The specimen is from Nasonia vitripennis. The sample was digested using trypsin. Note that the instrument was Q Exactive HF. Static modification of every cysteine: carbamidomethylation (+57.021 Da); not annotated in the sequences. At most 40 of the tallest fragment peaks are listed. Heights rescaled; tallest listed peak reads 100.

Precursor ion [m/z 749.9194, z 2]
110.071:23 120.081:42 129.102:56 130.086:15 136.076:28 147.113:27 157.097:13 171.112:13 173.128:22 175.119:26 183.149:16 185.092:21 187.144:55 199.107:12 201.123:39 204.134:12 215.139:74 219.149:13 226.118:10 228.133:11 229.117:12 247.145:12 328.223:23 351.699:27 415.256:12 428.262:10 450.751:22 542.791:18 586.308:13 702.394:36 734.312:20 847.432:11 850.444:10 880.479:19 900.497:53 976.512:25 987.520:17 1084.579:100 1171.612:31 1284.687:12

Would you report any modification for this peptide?
No, there is none to report.

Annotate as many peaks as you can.
175.119 y(1) +R | 702.394 y(6) | 900.497 y(8) +PT | 450.751 y(8)^2 | 987.520 y(9) +S | 1084.579 y(10) +P | 542.791 y(10)^2 | 1171.612 y(11) +S | 586.308 y(11)^2 | 1284.687 y(12) +L | 215.139 b(2) +TL | 328.223 b(3) +L | 415.256 b(4) +S | 187.144 a(2) | 157.097 int SP-CO | 171.112 int PT-CO | 173.128 int LS-CO | 185.092 int SP | 199.107 int PT | 201.123 int LS | 219.149 int VF-CO | 247.145 int VF | 120.081 immonium F

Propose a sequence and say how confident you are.
TLLSPSPTPPVFSR (confidence 99%)

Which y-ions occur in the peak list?
y1, y6, y8, y9, y10, y11 and y12.